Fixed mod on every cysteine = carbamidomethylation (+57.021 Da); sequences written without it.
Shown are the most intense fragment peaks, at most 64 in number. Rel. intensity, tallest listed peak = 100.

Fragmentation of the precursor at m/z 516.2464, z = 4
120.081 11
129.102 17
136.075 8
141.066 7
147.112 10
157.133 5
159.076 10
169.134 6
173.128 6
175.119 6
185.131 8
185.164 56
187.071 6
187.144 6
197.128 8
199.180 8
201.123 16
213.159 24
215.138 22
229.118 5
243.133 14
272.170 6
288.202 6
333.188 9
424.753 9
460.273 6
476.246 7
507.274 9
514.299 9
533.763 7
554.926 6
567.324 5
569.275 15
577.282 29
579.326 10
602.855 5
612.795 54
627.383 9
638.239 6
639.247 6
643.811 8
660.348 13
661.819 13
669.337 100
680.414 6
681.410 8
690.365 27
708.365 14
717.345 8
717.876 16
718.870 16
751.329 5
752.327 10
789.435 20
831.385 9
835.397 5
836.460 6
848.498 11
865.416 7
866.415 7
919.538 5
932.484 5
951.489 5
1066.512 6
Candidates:
#1 ADLTGGNFDELKEHICSR (0.90)
Modified residues: only the fixed ones
Precursor error: -1.0 ppm
Matched intensity: 7%
Cleavages seen: 5 of 17
Observed mass: 2060.956 Da
Stretches of unproven order: A1-D2, L3-T4, G5-N7, D9-S17
Identified fragments: 120.081 Imm-F, 159.076 a2, 175.119 y1, 187.071 b2, 643.811 y10(2+), 717.345 y11(2+), 831.385 y14(2+)

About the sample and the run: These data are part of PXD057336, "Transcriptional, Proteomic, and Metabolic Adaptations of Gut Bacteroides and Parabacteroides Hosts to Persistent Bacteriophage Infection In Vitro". Enzyme used for proteolysis: trypsin. Instrument: Orbitrap Exploris 480, HCD.